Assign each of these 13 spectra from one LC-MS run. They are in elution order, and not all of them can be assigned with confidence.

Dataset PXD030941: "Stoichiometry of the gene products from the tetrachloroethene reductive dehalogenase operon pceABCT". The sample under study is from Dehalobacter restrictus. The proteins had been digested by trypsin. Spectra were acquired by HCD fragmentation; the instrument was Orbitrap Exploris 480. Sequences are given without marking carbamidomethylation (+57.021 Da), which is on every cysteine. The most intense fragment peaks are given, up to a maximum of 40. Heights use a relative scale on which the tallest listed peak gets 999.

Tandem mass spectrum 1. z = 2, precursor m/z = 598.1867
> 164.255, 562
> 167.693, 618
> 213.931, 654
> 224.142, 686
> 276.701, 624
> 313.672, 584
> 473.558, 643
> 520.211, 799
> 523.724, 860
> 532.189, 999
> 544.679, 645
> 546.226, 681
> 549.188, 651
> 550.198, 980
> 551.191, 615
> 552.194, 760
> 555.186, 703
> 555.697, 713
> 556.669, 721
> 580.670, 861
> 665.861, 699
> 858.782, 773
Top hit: none found

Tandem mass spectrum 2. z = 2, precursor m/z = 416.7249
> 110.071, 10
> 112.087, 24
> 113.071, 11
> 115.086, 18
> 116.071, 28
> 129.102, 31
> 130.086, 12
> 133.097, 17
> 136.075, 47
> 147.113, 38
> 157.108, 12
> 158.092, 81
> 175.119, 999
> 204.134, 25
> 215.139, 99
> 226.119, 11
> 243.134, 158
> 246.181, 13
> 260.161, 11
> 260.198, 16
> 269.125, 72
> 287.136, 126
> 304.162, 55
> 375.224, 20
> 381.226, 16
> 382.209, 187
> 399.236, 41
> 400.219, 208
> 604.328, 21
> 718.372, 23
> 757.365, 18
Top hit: none found

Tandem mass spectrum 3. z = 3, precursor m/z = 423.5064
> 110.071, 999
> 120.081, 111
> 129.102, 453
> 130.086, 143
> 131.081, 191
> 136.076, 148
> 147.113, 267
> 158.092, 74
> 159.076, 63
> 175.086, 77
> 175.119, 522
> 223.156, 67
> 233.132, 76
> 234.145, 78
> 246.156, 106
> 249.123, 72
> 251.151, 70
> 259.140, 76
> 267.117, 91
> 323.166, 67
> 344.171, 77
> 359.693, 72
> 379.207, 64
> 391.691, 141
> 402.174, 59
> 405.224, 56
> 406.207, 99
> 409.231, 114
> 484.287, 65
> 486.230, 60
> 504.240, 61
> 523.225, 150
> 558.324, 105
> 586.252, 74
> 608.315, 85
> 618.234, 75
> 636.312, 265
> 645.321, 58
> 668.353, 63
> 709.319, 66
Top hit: no reliable match

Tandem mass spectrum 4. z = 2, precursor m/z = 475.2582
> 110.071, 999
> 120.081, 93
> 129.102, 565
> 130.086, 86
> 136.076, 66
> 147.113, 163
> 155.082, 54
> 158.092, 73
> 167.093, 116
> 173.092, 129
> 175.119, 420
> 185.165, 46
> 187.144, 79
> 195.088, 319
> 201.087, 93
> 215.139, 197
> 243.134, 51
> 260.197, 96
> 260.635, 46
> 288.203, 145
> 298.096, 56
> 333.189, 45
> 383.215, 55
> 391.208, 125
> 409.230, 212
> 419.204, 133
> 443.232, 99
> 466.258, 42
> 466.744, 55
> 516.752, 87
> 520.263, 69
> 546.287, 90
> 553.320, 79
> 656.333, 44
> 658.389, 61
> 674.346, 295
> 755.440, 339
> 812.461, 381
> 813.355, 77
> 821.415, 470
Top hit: KFQEEIR, probability 95%
Fragment ions: {"120.081": "imm. F", "158.092": "y1-NH3", "175.119": "y1", "288.203": "y2", "466.258": "precursor-H2O 2+", "466.744": "precursor-NH3 2+", "546.287": "y4", "656.333": "y5-H2O", "674.346": "y5", "821.415": "y6"}

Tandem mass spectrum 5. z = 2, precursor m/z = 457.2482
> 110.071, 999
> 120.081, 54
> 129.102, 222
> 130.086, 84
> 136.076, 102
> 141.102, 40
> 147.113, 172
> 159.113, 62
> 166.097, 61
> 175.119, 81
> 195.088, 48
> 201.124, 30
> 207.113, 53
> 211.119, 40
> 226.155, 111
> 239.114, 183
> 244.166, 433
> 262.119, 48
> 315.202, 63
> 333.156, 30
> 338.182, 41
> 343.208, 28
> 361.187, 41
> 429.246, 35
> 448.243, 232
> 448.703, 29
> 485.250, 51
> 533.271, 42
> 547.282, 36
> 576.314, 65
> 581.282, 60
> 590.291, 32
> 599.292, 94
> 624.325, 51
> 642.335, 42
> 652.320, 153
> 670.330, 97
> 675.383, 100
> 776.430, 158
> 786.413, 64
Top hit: no reliable match

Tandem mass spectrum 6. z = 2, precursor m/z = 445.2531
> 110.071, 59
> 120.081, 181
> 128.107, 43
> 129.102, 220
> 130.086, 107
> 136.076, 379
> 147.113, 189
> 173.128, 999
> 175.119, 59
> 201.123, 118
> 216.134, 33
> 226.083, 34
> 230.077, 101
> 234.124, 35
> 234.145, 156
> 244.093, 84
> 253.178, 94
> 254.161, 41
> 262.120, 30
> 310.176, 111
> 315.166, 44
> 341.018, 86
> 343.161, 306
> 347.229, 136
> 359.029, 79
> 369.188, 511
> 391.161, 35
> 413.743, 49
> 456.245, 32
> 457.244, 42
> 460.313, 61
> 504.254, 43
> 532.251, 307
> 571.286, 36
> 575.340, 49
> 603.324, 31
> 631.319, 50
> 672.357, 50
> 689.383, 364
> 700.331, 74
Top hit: SINDIISK, probability 98%
Fragment ions: {"129.102": "y1-H2O", "130.086": "y1-NH3", "147.113": "y1", "173.128": "a2", "201.123": "b2", "216.134": "y2-H2O", "230.077": "internal ND", "234.145": "y2", "315.166": "b3", "343.161": "internal IND", "347.229": "y3", "456.245": "internal INDI", "460.313": "y4", "575.340": "y5", "672.357": "y6-NH3", "689.383": "y6"}

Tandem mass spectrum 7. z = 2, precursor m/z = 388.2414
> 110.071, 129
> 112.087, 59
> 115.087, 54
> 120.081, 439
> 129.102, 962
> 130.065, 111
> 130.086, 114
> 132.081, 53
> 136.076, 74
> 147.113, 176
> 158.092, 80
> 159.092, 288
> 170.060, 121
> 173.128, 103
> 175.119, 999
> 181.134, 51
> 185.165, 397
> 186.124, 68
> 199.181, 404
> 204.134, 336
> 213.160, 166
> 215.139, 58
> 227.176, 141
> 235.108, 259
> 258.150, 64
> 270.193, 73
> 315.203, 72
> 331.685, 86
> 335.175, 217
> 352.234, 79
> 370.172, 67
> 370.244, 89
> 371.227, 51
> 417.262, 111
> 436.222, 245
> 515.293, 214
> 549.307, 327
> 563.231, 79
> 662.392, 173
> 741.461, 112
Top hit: ILITMGK, probability 98%
Fragment ions: {"129.102": "y1-H2O", "130.086": "y1-NH3", "147.113": "y1", "186.124": "y2-H2O", "199.181": "a2", "204.134": "y2", "227.176": "b2", "335.175": "y3", "436.222": "y4", "549.307": "y5", "662.392": "y6"}

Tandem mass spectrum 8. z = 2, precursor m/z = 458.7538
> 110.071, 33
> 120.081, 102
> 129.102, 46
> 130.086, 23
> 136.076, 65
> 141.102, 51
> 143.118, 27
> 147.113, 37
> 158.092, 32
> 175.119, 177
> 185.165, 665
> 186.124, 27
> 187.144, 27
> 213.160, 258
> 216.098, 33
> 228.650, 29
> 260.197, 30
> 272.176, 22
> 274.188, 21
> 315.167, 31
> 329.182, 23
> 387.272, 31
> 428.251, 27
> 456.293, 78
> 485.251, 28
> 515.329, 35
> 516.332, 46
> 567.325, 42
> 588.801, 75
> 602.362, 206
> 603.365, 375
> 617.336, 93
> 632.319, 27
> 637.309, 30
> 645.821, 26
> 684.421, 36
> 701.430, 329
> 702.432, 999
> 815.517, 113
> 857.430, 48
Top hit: unidentified

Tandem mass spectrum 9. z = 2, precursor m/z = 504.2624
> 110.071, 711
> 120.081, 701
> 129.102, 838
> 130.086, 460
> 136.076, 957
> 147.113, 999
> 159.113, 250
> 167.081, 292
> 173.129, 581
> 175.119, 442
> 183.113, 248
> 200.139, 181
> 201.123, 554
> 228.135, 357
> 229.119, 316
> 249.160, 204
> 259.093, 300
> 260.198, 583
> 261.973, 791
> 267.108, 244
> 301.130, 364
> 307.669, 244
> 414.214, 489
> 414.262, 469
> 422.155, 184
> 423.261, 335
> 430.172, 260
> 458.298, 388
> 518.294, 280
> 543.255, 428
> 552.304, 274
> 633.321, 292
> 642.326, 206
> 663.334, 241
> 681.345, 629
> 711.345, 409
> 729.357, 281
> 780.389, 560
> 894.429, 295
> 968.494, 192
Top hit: none found

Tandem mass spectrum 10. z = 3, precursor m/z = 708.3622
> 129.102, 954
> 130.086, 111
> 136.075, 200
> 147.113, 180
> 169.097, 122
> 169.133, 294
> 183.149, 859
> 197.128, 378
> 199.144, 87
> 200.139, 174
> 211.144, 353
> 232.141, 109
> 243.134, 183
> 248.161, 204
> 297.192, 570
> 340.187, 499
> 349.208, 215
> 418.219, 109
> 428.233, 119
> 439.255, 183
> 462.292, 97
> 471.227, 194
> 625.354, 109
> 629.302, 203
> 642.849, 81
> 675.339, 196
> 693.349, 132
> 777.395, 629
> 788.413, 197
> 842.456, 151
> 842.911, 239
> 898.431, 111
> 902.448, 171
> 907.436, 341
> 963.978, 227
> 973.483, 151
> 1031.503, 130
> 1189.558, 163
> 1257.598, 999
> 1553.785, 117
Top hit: not identified

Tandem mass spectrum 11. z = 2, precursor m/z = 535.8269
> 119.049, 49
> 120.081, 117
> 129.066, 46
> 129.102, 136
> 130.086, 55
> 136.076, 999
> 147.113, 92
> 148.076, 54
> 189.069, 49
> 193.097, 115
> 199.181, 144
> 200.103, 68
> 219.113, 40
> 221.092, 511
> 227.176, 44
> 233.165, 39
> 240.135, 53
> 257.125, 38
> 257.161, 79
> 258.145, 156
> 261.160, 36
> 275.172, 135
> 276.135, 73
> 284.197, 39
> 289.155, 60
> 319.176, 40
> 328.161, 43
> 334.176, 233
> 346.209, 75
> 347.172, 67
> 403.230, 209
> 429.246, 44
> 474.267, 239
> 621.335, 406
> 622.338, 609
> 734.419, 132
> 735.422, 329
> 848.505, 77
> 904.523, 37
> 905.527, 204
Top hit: no reliable match
Seems to contain ions of: YGLIFAGAQK (2+), giving y1 147.113, b2 221.092, y2 275.172, b3 334.176, y3 346.209, y4 403.230, y5 474.267, y6 621.335, y7 734.419, y9 904.523

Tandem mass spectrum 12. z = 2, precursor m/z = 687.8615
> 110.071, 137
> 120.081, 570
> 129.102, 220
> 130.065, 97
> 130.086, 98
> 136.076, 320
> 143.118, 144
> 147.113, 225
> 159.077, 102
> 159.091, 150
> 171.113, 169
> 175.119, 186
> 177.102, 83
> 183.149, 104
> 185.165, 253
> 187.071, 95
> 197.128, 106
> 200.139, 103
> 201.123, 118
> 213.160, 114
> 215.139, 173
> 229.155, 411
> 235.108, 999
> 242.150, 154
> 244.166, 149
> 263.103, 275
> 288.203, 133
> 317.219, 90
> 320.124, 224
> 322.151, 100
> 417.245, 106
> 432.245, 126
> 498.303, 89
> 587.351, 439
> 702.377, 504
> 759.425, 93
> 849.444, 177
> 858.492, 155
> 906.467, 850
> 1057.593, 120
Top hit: not identified

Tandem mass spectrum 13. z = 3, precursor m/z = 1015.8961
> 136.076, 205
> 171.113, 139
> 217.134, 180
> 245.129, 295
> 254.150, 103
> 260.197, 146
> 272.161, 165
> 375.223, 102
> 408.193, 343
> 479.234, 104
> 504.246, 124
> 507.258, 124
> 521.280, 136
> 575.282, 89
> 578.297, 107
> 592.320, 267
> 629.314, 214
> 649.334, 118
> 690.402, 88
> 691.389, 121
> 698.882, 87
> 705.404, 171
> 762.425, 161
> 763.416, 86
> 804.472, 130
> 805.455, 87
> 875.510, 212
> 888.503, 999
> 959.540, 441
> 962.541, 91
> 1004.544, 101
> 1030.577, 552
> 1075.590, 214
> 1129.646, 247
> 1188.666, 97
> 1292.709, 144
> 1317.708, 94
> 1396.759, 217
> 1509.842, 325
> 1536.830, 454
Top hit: no reliable match